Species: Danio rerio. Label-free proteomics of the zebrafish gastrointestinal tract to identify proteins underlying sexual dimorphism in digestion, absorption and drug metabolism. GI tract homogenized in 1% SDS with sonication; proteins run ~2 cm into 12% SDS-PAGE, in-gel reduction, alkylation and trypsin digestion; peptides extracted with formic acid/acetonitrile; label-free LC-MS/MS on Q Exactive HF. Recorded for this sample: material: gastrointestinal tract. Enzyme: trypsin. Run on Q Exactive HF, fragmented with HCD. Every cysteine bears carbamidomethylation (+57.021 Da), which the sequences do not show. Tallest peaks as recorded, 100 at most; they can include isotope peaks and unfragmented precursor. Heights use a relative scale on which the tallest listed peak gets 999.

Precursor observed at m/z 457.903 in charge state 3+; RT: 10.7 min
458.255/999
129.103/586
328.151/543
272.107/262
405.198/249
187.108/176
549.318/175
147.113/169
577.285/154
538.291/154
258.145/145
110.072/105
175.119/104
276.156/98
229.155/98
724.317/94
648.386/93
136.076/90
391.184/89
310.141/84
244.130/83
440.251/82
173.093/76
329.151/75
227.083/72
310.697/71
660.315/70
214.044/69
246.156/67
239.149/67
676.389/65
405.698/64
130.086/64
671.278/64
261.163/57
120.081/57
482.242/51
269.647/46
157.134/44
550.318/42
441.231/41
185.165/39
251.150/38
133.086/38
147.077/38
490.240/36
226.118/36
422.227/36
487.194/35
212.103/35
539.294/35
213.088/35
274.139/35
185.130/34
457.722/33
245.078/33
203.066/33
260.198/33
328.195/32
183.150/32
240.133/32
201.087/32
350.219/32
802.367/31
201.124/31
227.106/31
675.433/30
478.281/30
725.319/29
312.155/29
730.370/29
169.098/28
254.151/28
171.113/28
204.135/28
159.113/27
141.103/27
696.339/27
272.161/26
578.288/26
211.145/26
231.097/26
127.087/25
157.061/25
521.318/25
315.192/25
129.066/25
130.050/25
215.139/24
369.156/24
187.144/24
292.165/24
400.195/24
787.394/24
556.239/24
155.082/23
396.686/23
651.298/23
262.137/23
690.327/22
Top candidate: VLHQAVM(+15.99)SVDEK
Match confidence: very strong, 99%
Alternatives: -
Theoretical neutral mass: 1370.6864 Da; Share of listed intensity explained: 26%; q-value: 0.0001; Neutral mass: 1370.687 Da; Order not shown by the fragments: V1-H3, S8-V9
What each peak is: 110.072 [H immonium] | 129.103 [y1-H2O+] | 130.086 [y1-NH3+] | 147.113 [y1+] | 185.165 [a2+] | 258.145 [y2-H2O+] | 276.156 [y2+] | 350.219 [b3+] | 391.184 [y3+] | 478.281 [b4+] | 521.318 [a5+] | 549.318 [b5+] | 550.318 [b5+ isotope] | 577.285 [y5+] | 578.288 [y5+ isotope] | 648.386 [b6+] | 724.317 [y6+] | 725.319 [y6+ isotope]